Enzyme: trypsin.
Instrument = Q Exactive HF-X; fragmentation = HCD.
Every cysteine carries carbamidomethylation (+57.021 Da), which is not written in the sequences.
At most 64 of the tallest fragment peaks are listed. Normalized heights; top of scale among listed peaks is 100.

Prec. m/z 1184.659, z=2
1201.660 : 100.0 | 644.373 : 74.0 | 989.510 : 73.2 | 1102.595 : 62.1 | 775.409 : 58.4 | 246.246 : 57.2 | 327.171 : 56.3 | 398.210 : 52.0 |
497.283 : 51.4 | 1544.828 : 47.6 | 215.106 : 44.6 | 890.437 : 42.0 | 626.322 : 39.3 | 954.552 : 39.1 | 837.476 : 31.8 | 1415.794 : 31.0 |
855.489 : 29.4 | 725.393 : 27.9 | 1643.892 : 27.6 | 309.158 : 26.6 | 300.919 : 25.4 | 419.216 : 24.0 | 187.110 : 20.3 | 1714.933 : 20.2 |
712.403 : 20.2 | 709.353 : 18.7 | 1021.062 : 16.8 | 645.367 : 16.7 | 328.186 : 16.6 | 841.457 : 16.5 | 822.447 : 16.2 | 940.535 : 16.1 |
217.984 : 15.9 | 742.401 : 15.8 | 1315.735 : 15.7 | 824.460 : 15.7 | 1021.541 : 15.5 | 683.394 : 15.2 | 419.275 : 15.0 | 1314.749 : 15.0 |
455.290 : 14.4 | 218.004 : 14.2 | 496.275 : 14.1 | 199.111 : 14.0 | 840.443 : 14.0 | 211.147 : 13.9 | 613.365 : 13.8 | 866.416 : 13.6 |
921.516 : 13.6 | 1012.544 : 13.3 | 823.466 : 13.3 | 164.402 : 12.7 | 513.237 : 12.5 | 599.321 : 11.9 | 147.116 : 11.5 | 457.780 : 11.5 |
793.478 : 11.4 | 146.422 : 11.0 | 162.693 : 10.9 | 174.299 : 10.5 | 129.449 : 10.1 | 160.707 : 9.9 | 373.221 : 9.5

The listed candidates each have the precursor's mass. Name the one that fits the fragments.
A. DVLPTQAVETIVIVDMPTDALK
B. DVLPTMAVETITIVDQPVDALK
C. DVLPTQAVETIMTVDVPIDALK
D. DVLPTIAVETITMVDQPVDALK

A, namely DVLPTQAVETIVIVDMPTDALK. Matched fragment ions of the b and y series: 18 for A, 4 for B, 13 for C and 4 for D.

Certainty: 99%
Assignments: 1201.660: y11 | 644.373: y6 | 989.510: y9 | 1102.595: y10 | 775.409: y7 | 327.171: PTQ internal | 398.210: PTQA internal | 1544.828: y14 | 215.106: b2 | 890.437: y8 | 626.322: PTQAVE internal | 1415.794: y13 | 725.393: b7 | 1643.892: y15 | 309.158: PTQ-H2O internal | 187.110: a2 | 1714.933: y16 | 1021.062: y19^2+ | 328.186: b3 | 822.447: y15^2+ | 824.460: b8 | 1314.749: y12 | 199.111: PT internal | 211.147: LP internal | 1012.544: y19-NH3^2+ | 147.116: y1